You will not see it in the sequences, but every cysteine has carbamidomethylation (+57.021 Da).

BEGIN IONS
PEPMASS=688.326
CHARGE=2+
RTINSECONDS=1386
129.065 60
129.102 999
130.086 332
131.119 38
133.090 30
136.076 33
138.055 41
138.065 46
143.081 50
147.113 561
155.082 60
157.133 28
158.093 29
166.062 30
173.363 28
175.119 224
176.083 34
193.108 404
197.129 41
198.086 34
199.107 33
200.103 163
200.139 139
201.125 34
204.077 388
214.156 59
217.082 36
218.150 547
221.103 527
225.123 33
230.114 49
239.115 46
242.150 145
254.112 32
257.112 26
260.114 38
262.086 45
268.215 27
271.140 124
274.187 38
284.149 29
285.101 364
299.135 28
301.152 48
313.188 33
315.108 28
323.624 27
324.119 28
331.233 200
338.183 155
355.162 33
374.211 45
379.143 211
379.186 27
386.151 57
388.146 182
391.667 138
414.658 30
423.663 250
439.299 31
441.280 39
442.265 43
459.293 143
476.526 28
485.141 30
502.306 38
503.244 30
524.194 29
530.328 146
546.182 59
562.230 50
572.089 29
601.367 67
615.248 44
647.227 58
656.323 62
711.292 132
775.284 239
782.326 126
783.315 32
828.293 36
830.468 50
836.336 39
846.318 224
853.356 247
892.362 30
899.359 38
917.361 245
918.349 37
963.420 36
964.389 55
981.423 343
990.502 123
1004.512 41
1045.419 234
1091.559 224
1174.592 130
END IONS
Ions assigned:
m/z 129.102: y1-H2O
m/z 147.113: y1
m/z 218.150: y2
m/z 221.103: b2-CH4SO
m/z 285.101: b2
m/z 981.423: b9-CH4SO
m/z 130.086: y1-NH3
m/z 423.663: b7 2+
m/z 853.356: b8-CH4SO
m/z 917.361: b8
m/z 775.284: b6
m/z 1045.419: b9
m/z 846.318: b7
m/z 1091.559: y10
m/z 379.143: b6-H2O 2+
m/z 331.233: y3
m/z 388.146: b6 2+
m/z 200.103: int QA
m/z 530.328: y5
m/z 242.150: int QI
m/z 459.293: y4
m/z 200.139: y2-H2O
m/z 711.292: b6-CH4SO
m/z 1174.592: y11-CH4SO
m/z 782.326: b7-CH4SO
m/z 271.140: int QAA
m/z 990.502: y9
m/z 601.367: y6
m/z 656.323: precursor-CH4SO 2+
m/z 546.182: b4
m/z 214.156: int QI-CO
m/z 647.227: b5
m/z 386.151: b3
m/z 143.081: int AA
m/z 830.468: y8
m/z 230.114: int TQ
m/z 301.152: int TQA
m/z 262.086: int TC
m/z 442.265: y4-NH3
m/z 441.280: y4-H2O
m/z 899.359: b8-H2O
m/z 201.125: y2-NH3
m/z 313.188: int AQI
m/z 414.658: b7-H2O 2+
Top hit: HM[Oxidation]TCTQAAQIAK
Certainty: firm
Modifications: oxidation on M2; Bond coverage: 10 of 11; Protein: Ribonuclease Z (rnz, Q73LB4); Position in protein: 247-258; Order not shown by the fragments: H1-M2

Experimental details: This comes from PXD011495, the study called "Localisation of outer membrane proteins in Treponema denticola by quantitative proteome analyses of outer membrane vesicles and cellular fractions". Organism: Treponema denticola ATCC 35405. Digestion protease: trypsin. MS instrument: Q Exactive | fragmentation: HCD.